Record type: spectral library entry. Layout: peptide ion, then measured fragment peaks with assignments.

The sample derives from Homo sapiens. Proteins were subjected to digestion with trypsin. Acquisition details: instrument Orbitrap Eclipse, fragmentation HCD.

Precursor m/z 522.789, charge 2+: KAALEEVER
74.061 13
84.045 29 immonium E-H2O
84.082 999 immonium K-NH3
85.066 15
86.061 22
86.097 66 immonium L/I
96.920 11
98.985 11
101.072 14
101.108 98 a1
102.056 32 immonium E
102.092 17
110.072 37
111.092 11
112.088 27 immonium R-NH3
115.087 11
116.071 12
120.081 53
129.103 696
136.076 28
143.119 13
147.113 12
155.082 12
155.118 111
157.134 29 int. AL-CO
158.093 21 y1-NH3
171.077 11
172.145 14 a2
175.120 154 y1
182.130 39 b2-H2O
183.113 75 b2-NH3
185.129 17 int. AL
197.166 14
200.140 59 b2
236.140 11
243.135 12 int. LE
253.167 27 b3-H2O
254.151 36 b3-NH3
256.167 14 int. AAL
269.125 11
271.177 38 b3
287.135 26 y2-NH3
296.136 26
304.162 18 y2
339.240 11
356.267 29 a4
367.235 11 b4-NH3
372.177 12 int. LEE
384.261 30 b4
386.204 14 y3-NH3
403.232 57 y3
495.234 11
505.272 14
513.785 31 p-H2O 2+
514.278 129 p-NH3 2+
532.274 100 y4
643.306 14 y5-H2O
661.316 184 y5
774.401 139 y6
845.438 465 y7
870.457 11 b8
916.475 490 y8
926.461 27
Estimated confidence: 0.99

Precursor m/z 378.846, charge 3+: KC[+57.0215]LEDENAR
84.045 707 immonium E-H2O
84.082 605 immonium K-NH3
86.097 526 immonium L/I
87.056 140 immonium N
88.040 253 immonium D
101.108 67 a1
102.056 999 immonium E
110.072 48
112.088 100 immonium R-NH3
115.087 54
124.040 42
129.103 413
130.050 238
133.044 77 immonium C(cam)
147.113 60
157.134 83
158.093 127 y1-NH3
175.119 473 y1
179.049 61
181.061 62
186.124 56
187.615 49
197.165 72
199.072 44
214.119 46
217.082 66 int. ED-CO
226.083 56
227.067 70 int. ED-H2O
227.606 45
229.130 60 y2-NH3
245.077 67 int. ED
246.128 93 int. C[+57.0215]L-CO
246.157 400 y2
254.096 40
271.123 67 b2-H2O
272.107 101 b2-NH3
274.123 117 int. C[+57.0215]L
285.204 42
289.133 200 b2
293.198 128
311.209 87
326.147 64
343.173 141 y3-NH3
360.200 576 y3
371.168 94
385.192 54 b3-NH3
391.694 54
400.195 53
402.218 261 b3
403.166 47 int. C[+57.0215]LE
423.694 42
443.237 51
454.204 63
464.760 60
471.233 190 y4-H2O
472.211 43 y4-NH3
489.243 177 y4
531.261 85 b4
551.224 49
604.270 168 y5
628.276 63 b5-H2O
646.288 206 b5
662.253 81
680.262 42
Estimated confidence: 0.99

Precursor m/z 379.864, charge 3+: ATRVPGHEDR
84.045 173 immonium E-H2O
84.082 400
86.061 379
86.097 289
101.060 61
102.056 97 immonium E
106.033 123
110.072 999 immonium H
112.088 151 immonium R-NH3
115.087 85
127.087 54
129.103 587
136.076 181
136.087 47
143.082 47
145.098 54 a2
147.113 83
155.082 50 b2-H2O
158.093 85 y1-NH3
171.077 89
175.120 503 y1
200.637 104
219.138 108
234.162 94
236.138 264
241.130 56
278.628 509 y4 2+
288.666 52
290.147 251 y2
294.148 60
303.178 117
310.022 97
321.025 162
321.173 121
329.194 195 b3
346.205 358
355.665 94 y6 2+
360.201 70 b7 2+
362.823 60
373.864 100 p-H2O 3+
374.194 92
374.215 151
393.213 47
400.267 79 a4
401.178 68 y3-H2O
419.190 459 y3
428.262 180 b4
451.241 63
469.252 63
471.268 133
474.736 59 y8-NH3 2+
479.236 145
482.238 57 b9 2+
497.248 69
528.289 124
533.774 206 y9 2+
554.345 94 a6
556.249 161 y4
582.337 484 b6
613.270 135 y5
641.334 55
649.308 84
667.315 79
710.324 128 y6
Estimated confidence: 0.99

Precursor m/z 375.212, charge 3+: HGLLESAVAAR
84.045 232 immonium E-H2O
84.082 214
86.097 737 immonium L/I
87.056 34
101.072 33
102.056 413 immonium E
110.072 204 immonium H
112.087 37 immonium R-NH3
114.067 38
115.087 58 int. AA-CO
116.071 57
120.081 574
129.103 151
130.050 45
130.087 39
131.082 126 int. SA-CO
136.076 126
143.082 49 int. AA
143.118 204 int. GL-CO
147.113 85
158.093 119 y1-NH3
159.077 92 int. SA
171.113 148 int. GL
173.129 125
175.119 592 y1
181.061 43
186.088 39
187.144 54
191.118 53
195.088 304 b2
199.072 48
199.181 40
201.124 51
208.635 82 y4 2+
229.130 129 y2-NH3
242.150 34 int. AVA
246.157 230 y2
250.120 37
280.178 31 a3
282.157 54
290.162 158 b3-H2O
294.182 31
300.167 91 y3-NH3
308.172 475 b3
310.164 82 b6-H2O 2+
317.194 999 y3
331.685 95
393.261 84 a4
402.283 47
416.262 741 y4
421.256 438 b4
487.300 225 y5
489.773 54
517.310 97
522.306 34 a5
550.300 240 b5
574.332 260 y6
619.321 265 b6-H2O
630.394 81
637.332 148 b6
680.373 46 a7
690.358 124 b7-H2O
708.368 141 b7
793.458 36
Estimated confidence: 0.99

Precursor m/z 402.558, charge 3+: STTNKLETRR
84.045 138 immonium E-H2O
84.082 260 immonium K-NH3
86.097 327 immonium L/I
87.056 56 immonium N
98.061 106
102.056 66 immonium E
106.033 137
110.072 177
112.088 70 immonium R-NH3
115.087 33
116.071 387
129.103 397
130.087 69
136.076 82
143.082 286
147.113 44
158.093 43 y1-NH3
161.093 306 a2
171.077 96 b2-H2O
175.119 358 y1
176.973 44
189.088 173 b2
201.124 47
210.026 54
213.088 44
216.638 365 y3 2+
222.614 96
226.119 60
232.141 141
239.096 37
272.125 44 b3-H2O
288.204 310
295.104 42
321.118 53
333.862 79
337.701 98 y5 2+
339.865 85 y8 3+
341.183 44
347.169 48
356.200 34
361.541 38
367.545 51
373.548 139 y9 3+
374.805 59
384.876 69
386.553 44
390.551 77
396.556 82 p-H2O 3+
405.182 40
432.267 40 y3
438.956 35
444.221 95
450.258 81 y7-NH3 2+
458.771 273 y7 2+
487.281 58
490.154 39
500.288 36 y8-H2O 2+
500.781 69 y8-NH3 2+
501.282 74 y8-NH3 2+ iso1
509.295 999 y8 2+
544.285 42 y4-NH3
559.819 168 y9 2+
561.312 36 y4
657.367 44 y5-NH3
Estimated confidence: 0.99